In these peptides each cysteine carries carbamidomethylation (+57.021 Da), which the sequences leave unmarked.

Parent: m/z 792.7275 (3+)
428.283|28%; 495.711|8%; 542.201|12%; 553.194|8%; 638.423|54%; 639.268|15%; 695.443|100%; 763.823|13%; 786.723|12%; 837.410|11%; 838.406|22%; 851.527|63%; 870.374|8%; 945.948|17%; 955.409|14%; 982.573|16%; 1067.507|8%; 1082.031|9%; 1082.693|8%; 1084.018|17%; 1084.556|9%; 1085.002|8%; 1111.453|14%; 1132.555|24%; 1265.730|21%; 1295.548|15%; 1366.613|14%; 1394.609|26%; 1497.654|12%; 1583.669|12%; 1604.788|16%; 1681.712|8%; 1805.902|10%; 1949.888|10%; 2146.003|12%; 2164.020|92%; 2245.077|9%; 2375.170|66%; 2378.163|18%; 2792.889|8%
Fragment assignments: y4 428.28, y6 638.42, y7 695.44, y9 851.53, y10 982.57, y13 1265.73, y21 2164.02, b10 1111.45, b12 1295.55, b13 1394.61, b16 1681.71, y21-H2O 2146.00, y22-H2O 2245.08, a13 1366.61, p-H2O 3+ 786.72
Putative peptide: IVSW(ox)SQAGVEPSVMGVGPIPAIK plus a calcium ion in place of two protons (+37.947 Da), site not determined
Assignment confidence: 0.30
Other contenders: IVSWSQAGVEP(ox)SVMGVGPIPAIK, carrying a calcium ion in place of two protons (+37.947 Da) at an undetermined site, probability 0.10
Positional isomers that this scan does not fully resolve.
Precursor neutral mass: 2375.161 Da

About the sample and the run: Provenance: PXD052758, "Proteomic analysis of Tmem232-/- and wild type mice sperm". Origin (species): Mus musculus. Sample details: material: sperm from caudal epididymis; time: 8 weeks old; multiplexed genotypes: Tmem232 knockout and wild type. The peptides come from proteins digested with trypsin. Spectra were acquired on timsTOF Pro. These are deconvoluted peaks, so an ion of higher charge, the precursor included, can appear at its 1+ m/z.